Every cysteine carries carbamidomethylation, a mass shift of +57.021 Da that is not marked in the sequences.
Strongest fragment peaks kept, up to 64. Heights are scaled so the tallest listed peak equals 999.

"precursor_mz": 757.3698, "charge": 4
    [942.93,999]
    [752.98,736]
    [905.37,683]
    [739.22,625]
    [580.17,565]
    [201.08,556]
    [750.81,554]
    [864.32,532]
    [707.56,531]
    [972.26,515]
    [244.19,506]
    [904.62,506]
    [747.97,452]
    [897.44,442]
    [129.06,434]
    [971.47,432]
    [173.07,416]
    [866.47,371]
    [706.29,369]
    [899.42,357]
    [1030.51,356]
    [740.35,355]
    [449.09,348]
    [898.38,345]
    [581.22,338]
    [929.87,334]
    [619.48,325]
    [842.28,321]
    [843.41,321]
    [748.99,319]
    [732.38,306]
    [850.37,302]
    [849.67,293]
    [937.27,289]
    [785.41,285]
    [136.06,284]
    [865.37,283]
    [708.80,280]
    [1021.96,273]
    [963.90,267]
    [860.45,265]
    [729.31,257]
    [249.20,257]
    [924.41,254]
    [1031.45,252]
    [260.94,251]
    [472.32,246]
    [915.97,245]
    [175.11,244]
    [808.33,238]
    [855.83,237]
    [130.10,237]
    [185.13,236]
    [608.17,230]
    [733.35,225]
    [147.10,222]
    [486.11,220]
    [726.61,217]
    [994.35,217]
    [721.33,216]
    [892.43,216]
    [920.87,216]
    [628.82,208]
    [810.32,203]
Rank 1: LSIDERQEEEVEATTHKTETAEQQPK
Conf.: 99%
PTMs: none
Chemical formula: C125H204N36O51
Calculated mass: 3025.4476 Da
Mass error: +0.8 ppm
Explained intensity: 31%
Bond coverage: 10 of 25
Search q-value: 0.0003
Species: Drosophila melanogaster
Fragment annotation:
  147.10 y1
  244.19 y2
  785.41 y14^2
  850.37 y15^2
  899.42 y16^2
  963.90 y17^2
  905.37 y23^3
  942.93 y24^3
  201.08 b2
  842.28 b7
  971.47 b8
  486.11 b8^2
  129.06 y1-18
  173.07 a2
  729.31 b12^2 or y19^3
  752.98 precursor-18^4

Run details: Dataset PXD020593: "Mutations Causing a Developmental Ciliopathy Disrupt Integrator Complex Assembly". Species in the dataset: Drosophila melanogaster and Homo sapiens. Recorded for this sample: strain: S2. Digestion: trypsin. Data acquired on Orbitrap Fusion. Fragment m/z values are accurate only to about 0.5.